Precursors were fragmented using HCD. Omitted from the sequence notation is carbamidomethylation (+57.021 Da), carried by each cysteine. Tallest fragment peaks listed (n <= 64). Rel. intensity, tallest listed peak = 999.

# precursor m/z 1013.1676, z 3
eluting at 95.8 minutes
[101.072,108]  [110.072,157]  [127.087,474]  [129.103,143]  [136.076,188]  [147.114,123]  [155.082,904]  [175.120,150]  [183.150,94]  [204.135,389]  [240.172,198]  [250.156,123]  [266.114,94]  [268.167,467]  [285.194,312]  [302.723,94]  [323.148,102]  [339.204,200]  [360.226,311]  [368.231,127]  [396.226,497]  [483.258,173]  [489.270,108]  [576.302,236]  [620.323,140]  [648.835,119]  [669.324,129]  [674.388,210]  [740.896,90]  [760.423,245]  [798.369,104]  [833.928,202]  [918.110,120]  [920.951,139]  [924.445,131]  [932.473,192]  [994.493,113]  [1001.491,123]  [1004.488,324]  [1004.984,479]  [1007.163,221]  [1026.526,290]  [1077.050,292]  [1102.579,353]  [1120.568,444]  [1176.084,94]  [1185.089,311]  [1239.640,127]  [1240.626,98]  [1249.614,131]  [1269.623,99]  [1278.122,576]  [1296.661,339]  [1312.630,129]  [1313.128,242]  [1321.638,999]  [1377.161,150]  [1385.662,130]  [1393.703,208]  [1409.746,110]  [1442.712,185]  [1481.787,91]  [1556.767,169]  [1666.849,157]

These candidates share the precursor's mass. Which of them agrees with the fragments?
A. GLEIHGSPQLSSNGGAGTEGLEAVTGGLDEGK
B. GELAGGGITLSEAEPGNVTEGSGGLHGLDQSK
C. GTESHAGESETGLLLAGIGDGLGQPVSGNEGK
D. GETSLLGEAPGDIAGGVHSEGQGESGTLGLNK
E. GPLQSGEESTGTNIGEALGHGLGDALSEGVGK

Option E.

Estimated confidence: 99%
Peak identities: Q immonium at 101.072; H immonium at 110.072; a2 at 127.087; y1-H2O at 129.103; y1 at 147.114; b2 at 155.082; y2 at 204.135; a3 at 240.172; b3-H2O at 250.156; b3 at 268.167; y3-H2O at 285.194; internal PLQ at 339.204; y4 at 360.226; a4 at 368.231; b4 at 396.226; b5 at 483.258; y5 at 489.270; y6 at 576.302; y13++ at 620.323; y14++ at 648.835; b7 at 669.324; y16++ at 740.896; y8 at 760.423; b8 at 798.369; y18++ at 833.928; y10 at 932.473; parent-H2O+++ at 1007.163; y22++ at 1026.526; y23++ at 1077.050; y12 at 1102.579; y24++ at 1120.568; y25-H2O++ at 1176.084; y25++ at 1185.089; y13 at 1239.640; y26++ at 1249.614; y27++ at 1278.122; y14 at 1296.661; y28-H2O++ at 1312.630; y28-NH3++ at 1313.128; y28++ at 1321.638; y29-NH3++ at 1377.161; y29++ at 1385.662; y15 at 1409.746; y18 at 1666.849